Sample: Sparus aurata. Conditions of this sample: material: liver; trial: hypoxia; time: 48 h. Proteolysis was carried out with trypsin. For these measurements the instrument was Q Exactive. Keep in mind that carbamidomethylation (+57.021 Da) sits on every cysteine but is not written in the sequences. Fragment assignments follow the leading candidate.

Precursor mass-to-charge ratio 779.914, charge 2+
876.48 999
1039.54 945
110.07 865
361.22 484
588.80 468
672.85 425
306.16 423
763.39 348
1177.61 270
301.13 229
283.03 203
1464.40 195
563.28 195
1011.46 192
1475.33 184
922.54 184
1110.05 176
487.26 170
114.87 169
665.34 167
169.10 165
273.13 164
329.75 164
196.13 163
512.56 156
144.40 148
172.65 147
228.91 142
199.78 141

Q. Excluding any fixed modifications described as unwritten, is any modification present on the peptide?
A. No, none.

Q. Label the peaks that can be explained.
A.
| m/z | ion |
|---|---|
| 361.22 | y3+ |
| 563.28 | y5+ |
| 763.39 | y7+ |
| 876.48 | y8+ |
| 1039.54 | y9+ |
| 588.80 | y10++ |
| 672.85 | y12++ |
| 665.34 | b6-H2O+ |
| 169.10 | int(PA) |
| 273.13 | int(HY-CO) |
| 301.13 | int(HY) |
| 306.16 | int(PAH) |
| 110.07 | immonium H |

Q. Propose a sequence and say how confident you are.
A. LTPAHYLSLSDVSR
ID confidence: high

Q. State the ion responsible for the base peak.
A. m/z 876.48: y8+, the last 8 residues (LSLSDVSR), charge 1+.

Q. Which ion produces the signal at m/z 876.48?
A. The peak at m/z 876.48 is the ion y8+, which here means the last 8 residues (LSLSDVSR), charge 1+.